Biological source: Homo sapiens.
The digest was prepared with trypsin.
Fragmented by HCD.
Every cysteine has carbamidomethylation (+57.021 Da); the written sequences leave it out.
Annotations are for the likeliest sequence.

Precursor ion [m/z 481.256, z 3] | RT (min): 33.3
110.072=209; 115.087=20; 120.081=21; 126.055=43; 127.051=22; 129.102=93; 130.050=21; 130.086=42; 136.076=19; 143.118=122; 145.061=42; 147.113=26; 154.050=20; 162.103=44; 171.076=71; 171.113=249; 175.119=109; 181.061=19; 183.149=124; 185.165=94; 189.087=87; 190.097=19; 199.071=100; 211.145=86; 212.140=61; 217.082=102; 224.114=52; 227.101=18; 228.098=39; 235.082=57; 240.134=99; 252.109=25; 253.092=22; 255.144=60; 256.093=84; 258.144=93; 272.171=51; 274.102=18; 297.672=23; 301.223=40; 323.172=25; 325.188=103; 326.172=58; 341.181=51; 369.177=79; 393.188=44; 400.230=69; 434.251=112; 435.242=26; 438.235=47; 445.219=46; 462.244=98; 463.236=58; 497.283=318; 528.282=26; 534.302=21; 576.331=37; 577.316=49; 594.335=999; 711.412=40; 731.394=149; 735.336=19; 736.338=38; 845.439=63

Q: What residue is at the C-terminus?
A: Arginine (R).

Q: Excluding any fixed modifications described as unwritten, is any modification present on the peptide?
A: No, nothing to report.

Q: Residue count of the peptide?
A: Number of residues: 14.

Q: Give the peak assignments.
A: 175.119 y_1; 272.171 y_2; 400.230 y_4; 497.283 y_5; 594.335 y_6; 297.672 y_6²⁺; 731.394 y_7; 845.439 y_8; 171.113 b_2; 258.144 b_3; 255.144 y_2-NH3; 240.134 b_3-H2O; 369.177 b_4-H2O; 143.118 a_2; 127.051 GS-H2O internal; 145.061 GS internal; 183.149 PL-CO internal; 189.087 SE-CO internal; 199.071 SE-H2O internal; 211.145 PL internal; 217.082 SE internal; 224.114 NH-CO internal; 227.101 EP internal; 252.109 NH internal; 256.093 GSE-H2O internal; 274.102 GSE internal; 323.172 PPGA internal; 325.188 PLN internal; 462.244 PLNH internal; 110.072 immonium H

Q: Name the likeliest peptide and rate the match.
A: LGSEPLNHPPGAPR (99%)

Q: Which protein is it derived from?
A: Nesprin-4 (SYNE4, Q8N205), residues 11 to 24.

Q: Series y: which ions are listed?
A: y1, y2, y4, y5, y6, y7 and y8.

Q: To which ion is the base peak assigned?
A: m/z 594.335 corresponds to y_6, i.e. the last 6 residues (PPGAPR), charge 1+.